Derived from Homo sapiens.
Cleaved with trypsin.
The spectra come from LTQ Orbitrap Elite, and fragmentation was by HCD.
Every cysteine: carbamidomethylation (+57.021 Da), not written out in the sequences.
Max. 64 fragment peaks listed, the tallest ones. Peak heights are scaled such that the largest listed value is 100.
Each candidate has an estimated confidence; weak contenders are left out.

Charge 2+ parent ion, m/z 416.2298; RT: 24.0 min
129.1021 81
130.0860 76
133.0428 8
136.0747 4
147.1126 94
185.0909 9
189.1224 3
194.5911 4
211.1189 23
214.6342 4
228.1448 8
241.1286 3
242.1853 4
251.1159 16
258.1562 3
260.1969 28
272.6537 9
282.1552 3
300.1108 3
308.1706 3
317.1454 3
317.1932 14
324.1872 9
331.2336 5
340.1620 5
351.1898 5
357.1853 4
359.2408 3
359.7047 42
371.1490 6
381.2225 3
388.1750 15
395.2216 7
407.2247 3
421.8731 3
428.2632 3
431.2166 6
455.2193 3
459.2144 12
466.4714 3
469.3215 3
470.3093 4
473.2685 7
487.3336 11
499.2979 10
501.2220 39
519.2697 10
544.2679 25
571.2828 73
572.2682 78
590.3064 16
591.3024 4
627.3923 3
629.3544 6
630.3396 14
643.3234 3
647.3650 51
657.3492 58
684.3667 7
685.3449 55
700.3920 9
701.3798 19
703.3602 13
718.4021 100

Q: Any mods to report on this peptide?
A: Yes, specifically acetylation on the N-terminus.

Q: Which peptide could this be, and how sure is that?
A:
#1 [Acetyl]-AACRALK (secure, 99%)

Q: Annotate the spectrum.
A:
y1-18: 129.1021
y1-17: 130.0860
immonium C(cam): 133.0428
y1: 147.1126
b2: 185.0909
internal RA: 228.1448
y2-18: 242.1853
b4(2+): 251.1159
y2: 260.1969
y5(2+): 324.1872
y3: 331.2336
y6-17(2+): 351.1898
y6(2+): 359.7047
internal ACR: 388.1750
precursor-18(2+): 407.2247
internal ACRA: 459.2144
y4-18: 469.3215
y4-17: 470.3093
y4: 487.3336
b4: 501.2220
y5-17: 630.3396
y5: 647.3650
a6: 657.3492
b6: 685.3449
y6-17: 701.3798
y6: 718.4021

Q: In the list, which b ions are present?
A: b2, b4 and b6.

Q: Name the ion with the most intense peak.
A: m/z 718.4021 is y6: the last 6 residues (ACRALK), charge 1+.

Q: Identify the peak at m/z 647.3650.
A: At m/z 647.3650 the ion is y5, which denotes the last 5 residues (CRALK), charge 1+.